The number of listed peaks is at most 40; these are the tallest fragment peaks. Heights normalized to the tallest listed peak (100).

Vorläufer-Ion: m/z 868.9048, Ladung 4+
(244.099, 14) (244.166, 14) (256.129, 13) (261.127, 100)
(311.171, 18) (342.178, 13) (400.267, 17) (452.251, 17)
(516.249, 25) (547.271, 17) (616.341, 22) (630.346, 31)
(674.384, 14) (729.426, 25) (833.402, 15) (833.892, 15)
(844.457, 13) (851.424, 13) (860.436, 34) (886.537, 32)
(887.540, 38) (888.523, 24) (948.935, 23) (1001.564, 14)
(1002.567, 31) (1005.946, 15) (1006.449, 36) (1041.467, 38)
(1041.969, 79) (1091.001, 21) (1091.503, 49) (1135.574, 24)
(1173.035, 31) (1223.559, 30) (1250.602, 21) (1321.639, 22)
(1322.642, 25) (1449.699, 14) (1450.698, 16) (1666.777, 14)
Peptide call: LM[Oxidation]PSAPVNTTTYVADTESEQADTW[Trp->Kynurenin]DLSERPK (fairly high)
Calculated monoisotopic mass: 3471.5988 Da; Precursor error: -2.5 ppm; Intensity explained: 57%; Residues whose order the peaks leave open: L1-M2, P3-A5, P6-Y12, D15-E19, T23-W24, S27-E28, P30-K31
Peaks accounted for: {"y2": 244.166, "int PSA": 256.129, "b2": 261.127, "int PVN": 311.171, "y3": 400.267, "b5-CH4SO": 452.251, "b5": 516.249, "y5": 616.341, "y6": 729.426, "y7": 844.457, "y17 2+": 1005.946, "y18 2+": 1041.467, "y18 2+ M+1": 1041.969, "y19 2+": 1091.001, "y19 2+ M+1": 1091.503, "y9": 1135.574, "y10": 1250.602, "y11": 1321.639, "y11 M+1": 1322.642, "y12": 1449.699, "y12 M+1": 1450.698}

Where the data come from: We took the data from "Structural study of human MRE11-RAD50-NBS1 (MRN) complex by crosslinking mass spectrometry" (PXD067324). The origin of the sample is Homo sapiens. MRN (Expi293F) with 80 bp dsDNA, ATP and ATM crosslinked with BS3, SDS-PAGE, in-gel trypsin digestion, C18 StageTips; EASY-nLC 1200 55 cm C18 column, Orbitrap Exploris 480 DDA top10, stepped HCD; xiSEARCH crosslink search. Experimental condition: material: purified recombinant MRN complex with ATM and DNA; strain: Expi293F (expression host); treatment: BS3 crosslinking with 80 bp dsDNA, ATP and ATM; extract: in-gel trypsin digest. The peptides result from digestion with trypsin. Which instrument? Orbitrap Exploris 480. The peak lists were processed by MaxQuant, which moves fragments of known charge to their 1+ m/z.